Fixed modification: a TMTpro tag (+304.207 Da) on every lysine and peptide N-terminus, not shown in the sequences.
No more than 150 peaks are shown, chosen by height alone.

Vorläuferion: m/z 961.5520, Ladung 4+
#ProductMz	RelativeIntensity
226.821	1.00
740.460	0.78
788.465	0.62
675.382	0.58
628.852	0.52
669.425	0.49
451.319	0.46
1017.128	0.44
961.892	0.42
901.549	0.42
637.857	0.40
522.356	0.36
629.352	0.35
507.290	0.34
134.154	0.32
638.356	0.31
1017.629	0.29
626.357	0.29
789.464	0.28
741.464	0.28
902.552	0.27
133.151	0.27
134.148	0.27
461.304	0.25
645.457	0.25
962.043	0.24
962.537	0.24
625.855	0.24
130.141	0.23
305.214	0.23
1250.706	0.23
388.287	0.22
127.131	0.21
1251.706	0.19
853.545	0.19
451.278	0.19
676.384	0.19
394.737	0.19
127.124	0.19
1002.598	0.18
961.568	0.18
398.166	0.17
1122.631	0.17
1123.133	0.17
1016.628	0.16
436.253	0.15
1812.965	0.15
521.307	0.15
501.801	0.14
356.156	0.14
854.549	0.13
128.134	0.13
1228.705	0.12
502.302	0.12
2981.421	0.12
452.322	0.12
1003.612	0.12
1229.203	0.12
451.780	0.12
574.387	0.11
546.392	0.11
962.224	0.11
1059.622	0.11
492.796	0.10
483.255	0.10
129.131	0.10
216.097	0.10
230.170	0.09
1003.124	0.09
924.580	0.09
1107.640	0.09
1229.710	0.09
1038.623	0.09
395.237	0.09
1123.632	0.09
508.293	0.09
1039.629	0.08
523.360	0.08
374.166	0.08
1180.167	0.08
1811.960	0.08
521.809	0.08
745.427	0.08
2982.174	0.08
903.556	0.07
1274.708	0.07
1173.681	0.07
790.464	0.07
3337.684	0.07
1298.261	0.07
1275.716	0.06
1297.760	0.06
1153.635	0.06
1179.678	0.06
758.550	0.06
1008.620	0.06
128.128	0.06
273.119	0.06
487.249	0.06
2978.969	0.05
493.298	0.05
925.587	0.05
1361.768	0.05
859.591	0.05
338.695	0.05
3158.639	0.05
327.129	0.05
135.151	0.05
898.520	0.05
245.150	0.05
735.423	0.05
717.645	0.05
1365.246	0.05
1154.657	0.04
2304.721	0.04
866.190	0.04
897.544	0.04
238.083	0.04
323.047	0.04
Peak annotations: 451.32 y1 +K, 522.36 y2 +A, 669.43 y3 +F, 740.46 y4 +A, 853.55 y5 +I, 924.58 y6 +A, 1038.62 y7 +N, 1250.71 y9 +PN[+0.9840], 625.86 y9^2, 1811.96 y14, 1122.63 y15^2 +K, 1228.71 y17^2 +VI, 436.25 b1 +M, 507.29 b2 +A, 675.38 b4 +PA, 788.47 b5 +L, 901.55 b6 +L, 1002.60 b7 +T, 1059.62 b8 +G, 1274.71 b10 +NT, 1016.63 b14^2, 216.10 internal NT, 273.12 internal TGN, 327.13 internal PN[+0.9840]N, 374.17 internal TGNT, 398.17 internal PN[+0.9840]NA, 546.39 internal IK, 645.46 internal VIK, 758.55 internal IVIK, 305.21 tag ion, 127.12 reporter, 127.13 reporter, 128.13 reporter, 128.13 reporter, 129.13 reporter, 130.14 reporter, 133.15 reporter, 134.15 reporter, 134.15 reporter, 135.15 reporter, 452.32 y1+i, 508.29 b2+i, 523.36 y2+i, 626.36 y9^2+i, 676.38 b4+i, 741.46 y4+i, 789.46 b5+i, 790.46 b5+2i, 854.55 y5+i, 902.55 b6+i, 903.56 b6+2i, 925.59 y6+i, 1039.63 y7+i, 1123.13 y15^2+i, 1123.63 y15^2+2i, 1229.20 y17^2+i, 1229.71 y17^2+2i, 1251.71 y9+i, 1275.72 b10+i, 1812.97 y14+i
Suggested sequence: MAPALLTGNTIVIKPSEFTPN[+0.9840]NAIAFAK - fairly high
Modifications: deamidation on N21
Error: -1.3 ppm
Cleavages seen: 19 of 27
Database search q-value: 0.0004
Measured neutral mass: 3842.179 Da
Residues the ladder does not order: P3-A4, N9-T10, V12-I13, P15-T19, P20-N21

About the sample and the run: Enzyme: trypsin. What were the spectra measured on? Orbitrap Fusion Lumos.